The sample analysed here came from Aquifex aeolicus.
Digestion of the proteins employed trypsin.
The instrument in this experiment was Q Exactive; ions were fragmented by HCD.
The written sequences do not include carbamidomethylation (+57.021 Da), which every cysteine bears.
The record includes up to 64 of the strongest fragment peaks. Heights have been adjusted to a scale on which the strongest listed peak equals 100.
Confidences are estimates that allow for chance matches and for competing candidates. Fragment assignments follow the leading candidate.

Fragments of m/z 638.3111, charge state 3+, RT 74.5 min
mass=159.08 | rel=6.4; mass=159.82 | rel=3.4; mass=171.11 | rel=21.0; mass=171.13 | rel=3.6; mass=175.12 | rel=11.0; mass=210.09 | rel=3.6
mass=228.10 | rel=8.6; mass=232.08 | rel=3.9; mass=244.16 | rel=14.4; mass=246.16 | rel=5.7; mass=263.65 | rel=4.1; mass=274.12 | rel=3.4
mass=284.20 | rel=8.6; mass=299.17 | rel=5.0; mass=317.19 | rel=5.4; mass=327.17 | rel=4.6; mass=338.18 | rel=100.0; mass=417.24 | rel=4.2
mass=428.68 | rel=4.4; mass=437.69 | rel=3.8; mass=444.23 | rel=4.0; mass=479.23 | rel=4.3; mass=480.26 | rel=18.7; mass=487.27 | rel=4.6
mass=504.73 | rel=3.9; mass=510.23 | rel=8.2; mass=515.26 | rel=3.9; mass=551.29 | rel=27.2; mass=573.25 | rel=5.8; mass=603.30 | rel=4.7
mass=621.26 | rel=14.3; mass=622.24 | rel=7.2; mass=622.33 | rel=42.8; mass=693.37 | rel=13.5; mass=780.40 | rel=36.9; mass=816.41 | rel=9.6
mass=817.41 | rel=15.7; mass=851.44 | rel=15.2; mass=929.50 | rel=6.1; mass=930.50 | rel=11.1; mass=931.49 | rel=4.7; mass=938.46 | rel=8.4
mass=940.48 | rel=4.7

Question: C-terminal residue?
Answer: R, that is, arginine.

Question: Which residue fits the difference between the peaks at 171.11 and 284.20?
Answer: The peaks are 113.09 apart, matching leucine or isoleucine (L/I) with residue mass 113.08.

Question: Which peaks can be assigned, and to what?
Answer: 175.12 -> y1 +R, 246.16 -> y2 +A, 317.19 -> y3 +A, 480.26 -> y4 +Y, 551.29 -> y5 +A, 622.33 -> y6 +A, 693.37 -> y7 +A, 780.40 -> y8 +S, 851.44 -> y9 +A, 938.46 -> y10 +S, 171.11 -> b2 +AV, 284.20 -> b3 +I, 444.23 -> b4 +C, 515.26 -> b5 +A, 487.27 -> a5, 159.08 -> int AS, 232.08 -> int CA, 274.12 -> int IC

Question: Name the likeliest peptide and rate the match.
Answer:
1. AVICASTGNTSASAAAYAAR: near certain

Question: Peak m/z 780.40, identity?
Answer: Ion y8 is the peak at m/z 780.40: the last 8 residues (SAAAYAAR), charge 1+.

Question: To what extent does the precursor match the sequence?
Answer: The theoretical value, m/z 638.3109, yields a relative error of +0.3 ppm.